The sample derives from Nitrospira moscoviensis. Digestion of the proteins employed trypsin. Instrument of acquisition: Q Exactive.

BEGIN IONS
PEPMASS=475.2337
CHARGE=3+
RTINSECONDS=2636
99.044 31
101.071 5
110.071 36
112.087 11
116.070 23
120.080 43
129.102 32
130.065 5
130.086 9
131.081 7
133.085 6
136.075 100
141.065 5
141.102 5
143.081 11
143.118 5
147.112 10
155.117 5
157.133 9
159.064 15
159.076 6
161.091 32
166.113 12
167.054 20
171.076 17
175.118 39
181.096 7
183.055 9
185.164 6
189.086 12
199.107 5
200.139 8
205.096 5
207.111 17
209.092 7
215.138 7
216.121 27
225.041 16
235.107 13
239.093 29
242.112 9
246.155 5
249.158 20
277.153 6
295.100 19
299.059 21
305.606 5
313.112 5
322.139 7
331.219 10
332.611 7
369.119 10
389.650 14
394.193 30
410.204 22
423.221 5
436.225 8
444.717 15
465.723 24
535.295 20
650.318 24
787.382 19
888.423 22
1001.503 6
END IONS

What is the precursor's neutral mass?
1422.679 Da, the result of (m/z minus 1.00728) times 3.

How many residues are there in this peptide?
Peptide length = 12 residues.

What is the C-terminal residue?
That is arginine (R).

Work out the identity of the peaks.
y1 (175.118); y3 (436.225); y4 (535.295); y5 (650.318); y6 (787.382); y6(2+) (394.193); y7 (888.423); y7(2+) (444.717); y8 (1001.503); b2 (189.086); b2-H2O (171.076); b3-H2O (242.112); a2 (161.091); int. SA-CO (131.081); int. SA-H2O (141.065); int. SA (159.076); int. AY-CO (207.111); int. LT (215.138); int. AY (235.107); int. YL-CO (249.158); int. YL (277.153); int. SAY (322.139); imm H (110.071); imm R-NH3 (112.087); imm F (120.080); imm Y (136.075)

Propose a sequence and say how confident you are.
TSAYLTHDVFNR (firm)

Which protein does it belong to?
Glycine dehydrogenase (decarboxylating) (gcvP, A0A0K2G6R6), residues 472 to 483.

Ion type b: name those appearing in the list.
b2.